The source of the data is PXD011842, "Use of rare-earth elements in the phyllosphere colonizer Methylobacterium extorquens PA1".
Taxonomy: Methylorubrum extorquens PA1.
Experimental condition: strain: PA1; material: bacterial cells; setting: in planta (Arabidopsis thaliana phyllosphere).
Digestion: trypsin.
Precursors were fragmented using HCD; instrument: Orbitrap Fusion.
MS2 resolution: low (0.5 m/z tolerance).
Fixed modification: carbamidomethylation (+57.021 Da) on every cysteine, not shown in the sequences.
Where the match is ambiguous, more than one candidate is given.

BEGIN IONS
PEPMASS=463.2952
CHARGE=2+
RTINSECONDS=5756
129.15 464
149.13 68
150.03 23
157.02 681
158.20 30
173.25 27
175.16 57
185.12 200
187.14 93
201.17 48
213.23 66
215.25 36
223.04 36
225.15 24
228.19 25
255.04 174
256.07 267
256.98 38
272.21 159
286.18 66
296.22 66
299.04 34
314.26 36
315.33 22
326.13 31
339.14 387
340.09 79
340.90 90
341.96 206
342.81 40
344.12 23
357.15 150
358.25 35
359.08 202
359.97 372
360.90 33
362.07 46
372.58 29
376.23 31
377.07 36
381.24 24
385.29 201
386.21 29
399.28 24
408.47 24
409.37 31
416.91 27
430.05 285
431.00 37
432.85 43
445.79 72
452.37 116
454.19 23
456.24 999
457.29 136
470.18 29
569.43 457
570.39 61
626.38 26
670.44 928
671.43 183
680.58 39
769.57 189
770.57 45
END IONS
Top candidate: [+43.0058]-LVTIALPR (high)
Molecular formula: C42H76N12O11
Theoretical neutral mass: 924.5757 Da
Precursor error: +0.2 ppm
Backbone bonds with an ion: 7 of 7
Protein match: Large ribosomal subunit protein uL5 (rplE, A0A1S1P4W9)
Location: 112-119
Precursor neutral mass: 924.576 Da
Residues the ladder does not order: none
Peaks accounted for: 129.15 = a1+, 157.02 = b1+, 175.16 = y1+, 228.19 = a2+, 255.04 = y2-NH3+, 256.07 = b2+, 272.21 = y2+, 339.14 = b3-H2O+, 357.15 = b3+, 358.25 = b3+ iso1, 385.29 = y3+, 386.21 = y3+ iso1, 452.37 = b4-H2O+, 456.24 = y4+, 457.29 = y4+ iso1, 470.18 = b4+, 569.43 = y5+, 570.39 = y5+ iso1, 670.44 = y6+, 671.43 = y6+ iso1, 769.57 = y7+, 770.57 = y7+ iso1